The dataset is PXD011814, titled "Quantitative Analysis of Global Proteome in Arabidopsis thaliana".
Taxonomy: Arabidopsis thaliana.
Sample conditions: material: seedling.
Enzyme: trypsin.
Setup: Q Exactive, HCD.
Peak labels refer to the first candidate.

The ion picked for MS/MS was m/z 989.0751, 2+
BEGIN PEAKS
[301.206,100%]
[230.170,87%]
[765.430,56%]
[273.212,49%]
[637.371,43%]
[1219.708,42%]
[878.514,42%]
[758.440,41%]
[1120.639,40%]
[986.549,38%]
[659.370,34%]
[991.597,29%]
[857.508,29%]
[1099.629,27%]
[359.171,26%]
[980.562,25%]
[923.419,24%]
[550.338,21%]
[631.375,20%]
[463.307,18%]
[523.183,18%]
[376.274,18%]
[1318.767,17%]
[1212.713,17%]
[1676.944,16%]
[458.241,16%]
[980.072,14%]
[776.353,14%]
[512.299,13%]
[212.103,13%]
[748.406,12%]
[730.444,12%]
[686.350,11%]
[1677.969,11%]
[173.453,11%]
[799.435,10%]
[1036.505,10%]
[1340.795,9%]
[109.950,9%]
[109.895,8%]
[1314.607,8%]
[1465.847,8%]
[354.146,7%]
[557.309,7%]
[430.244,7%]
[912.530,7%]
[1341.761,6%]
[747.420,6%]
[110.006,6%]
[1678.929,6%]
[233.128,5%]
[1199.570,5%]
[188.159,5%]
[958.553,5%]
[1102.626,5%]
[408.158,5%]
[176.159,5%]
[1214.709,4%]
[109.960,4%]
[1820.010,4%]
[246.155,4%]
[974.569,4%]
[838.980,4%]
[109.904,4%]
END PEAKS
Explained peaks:
212.103  PN internal
230.170  cleaved tag
273.212  a1
301.206  b1
359.171  PNF internal
376.274  y1
458.241  PNFV internal
463.307  y2
512.299  b3
550.338  y3
557.309  PNFVV internal
631.375  a4
637.371  y4
659.370  b4
686.350  PNFVVE internal
730.444  a5
747.420  y5-H2O
748.406  y5-NH3
758.440  b5
765.430  y5
838.980  y13 2+
857.508  b6
878.514  y6
958.553  a7
974.569  y7-NH3
980.072  precursor-H2O 2+
980.562  precursor-NH3 2+
986.549  b7
991.597  y7
1099.629  b8
1102.626  y8-H2O
1120.639  y8
1212.713  b9
1219.708  y9
1318.767  y10
1465.847  y11
1676.944  y13
Assignment: (+229.16)-APNFVVELIQSSSK(+229.16)
Probability correct: 99%
Chemical formula: C84[13C]8H151N19[15N]2O26
Precursor neutral mass: 1976.136 Da
Order not shown by the fragments: P2-N3